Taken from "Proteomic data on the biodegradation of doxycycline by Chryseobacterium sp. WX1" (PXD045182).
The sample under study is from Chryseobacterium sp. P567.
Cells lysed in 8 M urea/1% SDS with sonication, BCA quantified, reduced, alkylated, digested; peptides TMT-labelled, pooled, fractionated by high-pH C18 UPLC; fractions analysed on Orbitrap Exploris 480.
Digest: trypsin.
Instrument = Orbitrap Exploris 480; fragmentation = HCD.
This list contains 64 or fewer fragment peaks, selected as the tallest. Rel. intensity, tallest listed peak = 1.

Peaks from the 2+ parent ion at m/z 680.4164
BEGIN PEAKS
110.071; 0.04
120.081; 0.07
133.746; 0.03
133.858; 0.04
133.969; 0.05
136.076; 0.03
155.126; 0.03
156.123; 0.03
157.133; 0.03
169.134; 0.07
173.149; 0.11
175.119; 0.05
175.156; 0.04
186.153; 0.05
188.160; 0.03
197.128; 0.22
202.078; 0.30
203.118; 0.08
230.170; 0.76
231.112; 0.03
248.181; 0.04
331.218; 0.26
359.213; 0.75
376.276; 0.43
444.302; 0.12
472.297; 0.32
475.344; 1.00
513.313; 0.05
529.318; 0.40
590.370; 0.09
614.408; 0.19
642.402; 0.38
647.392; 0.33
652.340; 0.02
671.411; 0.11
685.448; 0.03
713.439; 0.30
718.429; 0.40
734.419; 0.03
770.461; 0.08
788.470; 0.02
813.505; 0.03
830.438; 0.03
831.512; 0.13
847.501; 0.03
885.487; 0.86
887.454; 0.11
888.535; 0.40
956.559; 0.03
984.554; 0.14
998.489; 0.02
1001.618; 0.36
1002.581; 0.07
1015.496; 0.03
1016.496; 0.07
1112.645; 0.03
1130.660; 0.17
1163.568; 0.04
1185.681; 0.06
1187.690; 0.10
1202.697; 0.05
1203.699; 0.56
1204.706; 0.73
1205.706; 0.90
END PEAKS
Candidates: {"(+229.16)-ELGLAGDVK(+229.16)": "99%"}
PTMs: a TMT 6/10/11-plex tag on the N-terminus and a TMT 6/10/11-plex tag on K9 | Chemical formula: C55[13C]8H108N12[15N]2O18 | Error: +0.5 ppm | Bonds covered: 8 of 8 | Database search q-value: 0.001 | Order not fixed by the main ion series: none
Fragment ions:
  230.170 whole tag
  331.218 a1
  359.213 b1
  376.276 y1
  444.302 a2
  472.297 b2
  475.344 y2
  529.318 b3
  590.370 y3
  614.408 a4
  642.402 b4
  647.392 y4
  671.411 precursor-18^2
  685.448 a5
  713.439 b5
  718.429 y5
  770.461 b6
  813.505 y6-18
  831.512 y6
  885.487 b7
  888.535 y7
  956.559 a8
  984.554 b8
  1001.618 y8